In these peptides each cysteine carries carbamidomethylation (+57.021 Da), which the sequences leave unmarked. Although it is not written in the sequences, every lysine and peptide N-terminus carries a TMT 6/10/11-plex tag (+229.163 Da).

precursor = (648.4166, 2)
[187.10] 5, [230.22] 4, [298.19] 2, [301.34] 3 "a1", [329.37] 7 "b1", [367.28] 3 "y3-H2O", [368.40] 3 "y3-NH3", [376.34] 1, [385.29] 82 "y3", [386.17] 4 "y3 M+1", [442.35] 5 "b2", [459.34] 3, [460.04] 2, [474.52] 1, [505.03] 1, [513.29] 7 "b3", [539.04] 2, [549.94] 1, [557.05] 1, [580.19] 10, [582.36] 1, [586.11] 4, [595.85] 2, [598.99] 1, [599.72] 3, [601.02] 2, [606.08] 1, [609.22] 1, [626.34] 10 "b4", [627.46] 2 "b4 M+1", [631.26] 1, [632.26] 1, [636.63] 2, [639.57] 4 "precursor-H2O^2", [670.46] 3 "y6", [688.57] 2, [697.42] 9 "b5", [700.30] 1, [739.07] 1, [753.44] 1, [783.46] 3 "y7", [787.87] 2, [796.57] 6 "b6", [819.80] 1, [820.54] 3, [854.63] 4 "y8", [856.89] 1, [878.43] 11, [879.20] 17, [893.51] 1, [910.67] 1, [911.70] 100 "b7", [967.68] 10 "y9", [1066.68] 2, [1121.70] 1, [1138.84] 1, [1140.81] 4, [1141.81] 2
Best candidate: VIALAVDPIR [99%]
Modified residues: only the fixed ones; Precursor mass error: +0.8 ppm; Cleavages seen: 7 of 9; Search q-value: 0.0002; Source protein: Uncharacterized protein (PAPYR_4237, A0ABQ8UMY4); Precursor neutral mass: 1294.819 Da; Order not fixed by the main ion series: P8-R10

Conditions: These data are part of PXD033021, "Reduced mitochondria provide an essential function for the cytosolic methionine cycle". Organism(s): Paratrimastix pyriformis. Sample details: material: cells; tmt channels: differential centrifugation subcellular fractions (LOPIT). enzyme=trypsin. Acquired on Orbitrap Fusion with CID. Fragment m/z values are accurate only to about 0.5.